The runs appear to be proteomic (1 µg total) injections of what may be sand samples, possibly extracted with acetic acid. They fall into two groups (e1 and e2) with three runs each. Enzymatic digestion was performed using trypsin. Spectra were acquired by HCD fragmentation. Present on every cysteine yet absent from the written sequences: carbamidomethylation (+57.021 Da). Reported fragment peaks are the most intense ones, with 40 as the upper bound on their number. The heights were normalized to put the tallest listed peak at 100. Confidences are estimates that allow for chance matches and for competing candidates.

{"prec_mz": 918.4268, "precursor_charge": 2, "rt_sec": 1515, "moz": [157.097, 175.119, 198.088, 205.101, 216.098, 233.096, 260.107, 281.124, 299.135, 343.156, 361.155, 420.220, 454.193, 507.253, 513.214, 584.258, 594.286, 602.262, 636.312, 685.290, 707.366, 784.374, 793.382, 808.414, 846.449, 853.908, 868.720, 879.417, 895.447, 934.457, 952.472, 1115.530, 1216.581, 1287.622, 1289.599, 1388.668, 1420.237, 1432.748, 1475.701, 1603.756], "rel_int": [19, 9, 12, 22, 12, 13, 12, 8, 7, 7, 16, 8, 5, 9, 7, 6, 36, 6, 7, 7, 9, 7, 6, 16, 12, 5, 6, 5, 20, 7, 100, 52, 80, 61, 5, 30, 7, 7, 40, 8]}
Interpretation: TMQSTATYGSTISSGTSR
Reliability: 99%
Other possibilities: -
PTMs: none
Monoisotopic mass: 1834.8367 Da
Order not shown by the fragments: T1-M2, G15-S17
Peak labels:
| m/z | ion |
|---|---|
| 175.12 | y1 |
| 420.22 | y4 |
| 507.25 | y5 |
| 594.29 | y6 |
| 707.37 | y7 |
| 808.41 | y8 |
| 895.45 | y9 |
| 952.47 | y10 |
| 1115.53 | y11 |
| 1216.58 | y12 |
| 1287.62 | y13 |
| 1388.67 | y14 |
| 1475.70 | y15 |
| 1603.76 | y16 |
| 233.10 | b2 |
| 361.16 | b3 |
| 934.46 | y10-H2O |
| 793.38 | y16-H2O^2 |
| 602.26 | b6-H2O |
| 205.10 | a2 |
| 198.09 | internal-QS-H2O |
| 216.10 | internal-QS |
| 260.11 | internal-MQ |